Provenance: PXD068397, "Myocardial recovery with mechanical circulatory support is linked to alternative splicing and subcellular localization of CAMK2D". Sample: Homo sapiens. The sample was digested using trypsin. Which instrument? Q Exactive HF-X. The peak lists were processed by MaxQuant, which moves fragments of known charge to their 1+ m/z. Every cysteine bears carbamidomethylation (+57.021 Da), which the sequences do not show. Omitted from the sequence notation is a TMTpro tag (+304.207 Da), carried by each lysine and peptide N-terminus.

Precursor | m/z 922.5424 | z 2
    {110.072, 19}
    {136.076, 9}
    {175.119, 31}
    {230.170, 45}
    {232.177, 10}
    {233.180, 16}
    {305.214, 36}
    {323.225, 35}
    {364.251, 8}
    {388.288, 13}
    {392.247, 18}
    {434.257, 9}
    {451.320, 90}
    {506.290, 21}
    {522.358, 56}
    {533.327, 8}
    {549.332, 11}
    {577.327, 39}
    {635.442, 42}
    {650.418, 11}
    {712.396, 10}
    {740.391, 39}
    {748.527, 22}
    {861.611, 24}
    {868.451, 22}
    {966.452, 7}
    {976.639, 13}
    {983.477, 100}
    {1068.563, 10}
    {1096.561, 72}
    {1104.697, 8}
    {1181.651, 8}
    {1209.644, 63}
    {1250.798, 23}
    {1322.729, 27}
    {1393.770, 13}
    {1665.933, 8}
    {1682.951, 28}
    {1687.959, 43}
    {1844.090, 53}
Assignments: 451.32 [y1 +K]; 522.36 [y2 +A]; 635.44 [y3 +L]; 748.53 [y4 +L]; 861.61 [y5 +L]; 976.64 [y6 +D]; 1104.70 [y7 +Q]; 392.25 [b1 +S]; 506.29 [b2 +N]; 577.33 [b3 +A]; 740.39 [b4 +Y]; 868.45 [b5 +Q]; 983.48 [b6 +D]; 1096.56 [b7 +L]; 1209.64 [b8 +L]; 1322.73 [b9 +L]; 1393.77 [b10 +A]; 966.45 [b6-NH3]; 364.25 [a1]; 549.33 [a3]; 712.40 [a4]; 1068.56 [a7]; 1181.65 [a8]; 1844.09 [precursor]; 136.08 [immonium Y]; 305.21 [tag ion]
Proposed sequence: SNAYQDLLLAK
Conf.: very high, 99%
Close rivals: none in contention
PTMs: only the fixed ones; Chemical formula: C71[13C]14H140N16[15N]4O24; Share of listed intensity explained: 73%; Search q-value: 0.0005; Source protein: Regulator of G-protein signaling 6 (RGS6, P49758); Protein's organism: Homo sapiens